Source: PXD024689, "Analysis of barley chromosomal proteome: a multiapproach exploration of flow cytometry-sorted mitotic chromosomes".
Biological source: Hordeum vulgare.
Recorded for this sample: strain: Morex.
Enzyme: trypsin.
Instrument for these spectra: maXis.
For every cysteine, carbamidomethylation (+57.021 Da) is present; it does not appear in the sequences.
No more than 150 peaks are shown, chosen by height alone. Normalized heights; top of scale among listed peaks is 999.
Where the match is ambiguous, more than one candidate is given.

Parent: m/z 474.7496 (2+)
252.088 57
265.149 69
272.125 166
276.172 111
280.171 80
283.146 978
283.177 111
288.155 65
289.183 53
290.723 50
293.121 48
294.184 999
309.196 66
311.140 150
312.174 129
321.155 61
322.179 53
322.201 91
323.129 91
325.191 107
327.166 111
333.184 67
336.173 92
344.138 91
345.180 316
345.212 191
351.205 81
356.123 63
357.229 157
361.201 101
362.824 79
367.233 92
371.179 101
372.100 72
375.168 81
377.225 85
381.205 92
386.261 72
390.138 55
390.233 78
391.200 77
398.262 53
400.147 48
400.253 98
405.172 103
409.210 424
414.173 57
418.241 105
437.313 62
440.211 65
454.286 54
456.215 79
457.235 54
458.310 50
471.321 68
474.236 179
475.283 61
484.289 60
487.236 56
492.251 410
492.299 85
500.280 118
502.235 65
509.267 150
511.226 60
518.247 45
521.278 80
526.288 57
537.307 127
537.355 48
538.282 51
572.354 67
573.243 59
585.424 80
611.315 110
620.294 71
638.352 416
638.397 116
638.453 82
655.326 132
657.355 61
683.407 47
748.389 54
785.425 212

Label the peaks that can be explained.
294.184 is y2, 409.210 is y3, 537.307 is y4, 638.352 is y5, 785.425 is y6, 311.140 is b2, 276.172 is y2-18, 391.200 is y3-18, 283.146 is a2, 327.166 is TKD-18 internal, 345.180 is TKD internal, 492.251 is FTKD internal

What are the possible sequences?
YFTKDFK
ID confidence: firm

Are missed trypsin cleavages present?
Cleavage was missed after K4, for a total of 1.

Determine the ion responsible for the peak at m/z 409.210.
The ion observed at m/z 409.210 is y3. It represents the last 3 residues (DFK), charge 1+.

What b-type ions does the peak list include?
b2.